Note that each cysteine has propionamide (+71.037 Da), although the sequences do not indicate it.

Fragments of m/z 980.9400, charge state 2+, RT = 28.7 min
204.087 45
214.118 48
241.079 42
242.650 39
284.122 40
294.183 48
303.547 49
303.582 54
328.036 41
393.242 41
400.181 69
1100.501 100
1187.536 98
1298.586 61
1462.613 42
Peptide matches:
#1 VNGEVM[+15.9949]QSSNTNQM[+31.9898]VFK (confidence 35%)
Neutral mass: 1959.865 Da
Peak annotations:
204.087 45 ?
214.118 48 b2
241.079 42 ?
242.650 39 ?
284.122 40 ?
294.183 48 y2
303.547 49 ?
303.582 54 ?
328.036 41 ?
393.242 41 y3
400.181 69 b4
1100.501 100 y9
1187.536 98 y10
1298.586 61 ?
1462.613 42 y12

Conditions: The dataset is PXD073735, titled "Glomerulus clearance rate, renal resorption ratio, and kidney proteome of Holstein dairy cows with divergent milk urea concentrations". This one is from Bos taurus. The sample: strain: German Holstein; material: kidney cortex and medulla; medium: total mixed ration, 15% crude protein. Digestion of the proteins employed trypsin. The instrument used was Q Exactive HF.